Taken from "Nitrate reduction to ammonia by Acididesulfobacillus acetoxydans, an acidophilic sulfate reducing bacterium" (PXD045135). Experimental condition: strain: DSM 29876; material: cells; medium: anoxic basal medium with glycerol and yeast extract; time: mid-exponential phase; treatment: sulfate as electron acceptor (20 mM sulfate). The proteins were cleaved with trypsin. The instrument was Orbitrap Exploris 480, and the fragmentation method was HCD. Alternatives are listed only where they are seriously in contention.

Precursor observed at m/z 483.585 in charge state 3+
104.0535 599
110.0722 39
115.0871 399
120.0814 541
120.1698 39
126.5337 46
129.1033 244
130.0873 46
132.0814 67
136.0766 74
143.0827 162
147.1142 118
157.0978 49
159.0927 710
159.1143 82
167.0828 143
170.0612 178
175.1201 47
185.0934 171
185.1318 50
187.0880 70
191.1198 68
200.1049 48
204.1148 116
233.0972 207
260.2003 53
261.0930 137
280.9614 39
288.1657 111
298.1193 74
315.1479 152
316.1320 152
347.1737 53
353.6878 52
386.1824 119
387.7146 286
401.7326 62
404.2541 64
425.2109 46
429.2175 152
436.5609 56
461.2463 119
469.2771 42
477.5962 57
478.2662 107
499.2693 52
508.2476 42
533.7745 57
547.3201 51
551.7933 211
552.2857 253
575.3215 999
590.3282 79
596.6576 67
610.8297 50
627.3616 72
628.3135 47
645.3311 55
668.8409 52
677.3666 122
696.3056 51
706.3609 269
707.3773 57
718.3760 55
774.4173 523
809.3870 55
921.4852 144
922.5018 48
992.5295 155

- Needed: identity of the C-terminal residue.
  K = lysine.

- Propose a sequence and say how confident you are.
  AAWQAFPSWKEK (99%)

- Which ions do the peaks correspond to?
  {"147.1142": "y1", "404.2541": "y3", "590.3282": "y4", "677.3666": "y5", "774.4173": "y6", "387.7146": "y6²⁺", "921.4852": "y7", "461.2463": "y7²⁺", "992.5295": "y8", "143.0827": "b2", "129.1033": "y1-H2O", "130.0873": "y1-NH3", "551.7933": "y9-H2O²⁺", "552.2857": "y9-NH3²⁺", "645.3311": "y10-NH3²⁺", "115.0871": "a2", "157.0978": "int(PS-CO)", "167.0828": "int(PS-H2O)", "185.0934": "int(PS)", "200.1049": "int(QA)", "315.1479": "int(WQ)", "347.1737": "int(QAF)", "386.1824": "int(AWQ)", "499.2693": "int(PSWK)", "628.3135": "int(PSWKE)", "120.0814": "imm. F", "159.0927": "imm. W"}

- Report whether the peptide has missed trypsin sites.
  1 missed: after K10.

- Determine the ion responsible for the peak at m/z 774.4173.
  The peak at m/z 774.4173 is assigned to y6, which represents the last 6 residues (PSWKEK), charge 1+.

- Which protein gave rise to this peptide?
  Aldehyde dehydrogenase B (DEACI_0771, A0A8S0WW96), residues 54 to 65.

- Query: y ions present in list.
  y1, y3, y4, y5, y6, y7 and y8.